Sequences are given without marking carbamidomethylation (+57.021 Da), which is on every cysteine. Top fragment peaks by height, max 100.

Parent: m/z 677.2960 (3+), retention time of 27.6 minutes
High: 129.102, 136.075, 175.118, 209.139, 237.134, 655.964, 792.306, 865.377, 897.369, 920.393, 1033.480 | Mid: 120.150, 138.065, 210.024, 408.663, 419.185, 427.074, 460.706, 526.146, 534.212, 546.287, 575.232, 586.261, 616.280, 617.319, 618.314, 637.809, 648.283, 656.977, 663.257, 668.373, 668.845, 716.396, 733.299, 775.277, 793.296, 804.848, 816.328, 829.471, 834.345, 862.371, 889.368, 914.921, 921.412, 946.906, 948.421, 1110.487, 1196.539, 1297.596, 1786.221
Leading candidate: HVADYM(ox)TYLKEEDEDR - confident, 99%
Calculated monoisotopic mass: 2028.8735 Da | Precursor error: -3.6 ppm | Share of listed intensity explained: 65% | Bonds covered: 12 of 15 | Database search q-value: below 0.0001 | From protein: Large ribosomal subunit protein uL18 (rpl-5, P49405) | Organism: Caenorhabditis elegans | Neutral mass: 2028.866 Da | Residues the ladder does not order: A3-Y5, E14-D15
Matched peaks: 175.12 is y1, 419.19 is y3, 534.21 is y4, 663.26 is y5, 792.31 is y6, 920.39 is y7, 460.71 is y7++, 1033.48 is y8, 1196.54 is y9, 1297.60 is y10, 897.37 is y14++, 946.91 is y15++, 237.13 is b2, 586.26 is b5, 733.30 is b6, 834.35 is b7, 1110.49 is b9, 775.28 is y6-NH3, 865.38 is y14-CH4SO++, 816.33 is b7-H2O, 408.66 is b7-H2O++, 862.37 is b14-NH3++, 209.14 is a2, 655.96 is p-CH4SO+++, 136.08 is imm Y

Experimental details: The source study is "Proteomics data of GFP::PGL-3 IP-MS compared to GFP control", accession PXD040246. Species: Caenorhabditis elegans. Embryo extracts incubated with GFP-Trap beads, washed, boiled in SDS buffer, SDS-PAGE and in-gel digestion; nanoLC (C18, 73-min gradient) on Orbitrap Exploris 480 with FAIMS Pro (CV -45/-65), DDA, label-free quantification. Sample conditions: material: embryos; treatment: heat stress (26 °C); extract: GFP-Trap immunoprecipitation. Protease for the digest: trypsin. The measurements used Orbitrap Exploris 480 as the mass spectrometer and HCD for fragmentation.